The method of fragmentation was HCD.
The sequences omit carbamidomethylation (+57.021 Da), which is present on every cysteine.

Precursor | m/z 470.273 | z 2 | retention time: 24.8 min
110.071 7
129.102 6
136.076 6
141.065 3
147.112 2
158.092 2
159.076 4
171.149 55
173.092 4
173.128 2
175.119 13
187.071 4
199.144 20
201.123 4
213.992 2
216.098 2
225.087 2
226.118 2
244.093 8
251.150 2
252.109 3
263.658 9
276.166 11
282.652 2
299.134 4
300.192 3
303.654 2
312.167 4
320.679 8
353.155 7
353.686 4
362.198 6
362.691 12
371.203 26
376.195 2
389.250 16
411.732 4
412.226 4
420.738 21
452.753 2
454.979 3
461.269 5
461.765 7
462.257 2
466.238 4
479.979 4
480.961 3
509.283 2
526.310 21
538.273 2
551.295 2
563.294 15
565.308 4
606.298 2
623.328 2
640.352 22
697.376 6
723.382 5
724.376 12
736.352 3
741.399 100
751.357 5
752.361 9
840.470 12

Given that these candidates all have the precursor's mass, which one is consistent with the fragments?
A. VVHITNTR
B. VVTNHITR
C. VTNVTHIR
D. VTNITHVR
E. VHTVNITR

Choice B (VVTNHITR). Ion types: b and y; matched: 7 for A, 14 for B, 6 for C, 4 for D and 6 for E.

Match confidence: 99%
Labelled peaks: y(6) 741.399; a(2) 171.149; y(6)^2 371.203; y(5) 640.352; y(4) 526.310; y(7)^2 420.738; b(2) 199.144; y(3) 389.250; y(1) 175.119; y(7) 840.470; y(6)-NH3 724.376; y(6)-NH3^2 362.691; y(2) 276.166; y(4)^2 263.658; y(5)^2 320.679; imm(H) 110.071; internal-TNH 353.155; y(6)-H2O^2 362.198; precursor-H2O^2 461.269; y(7)-H2O^2 411.732; internal-VT 201.123; internal-TNHI 466.238; y(7)-NH3^2 412.226; y(5)-NH3^2 312.167; b(3) 300.192; internal-NH 252.109; y(4)-NH3 509.283; y(5)-NH3 623.328; b(5) 551.295; y(1)-NH3 158.092; internal-HI 251.150; internal-VT-CO 173.128; internal-TN 216.098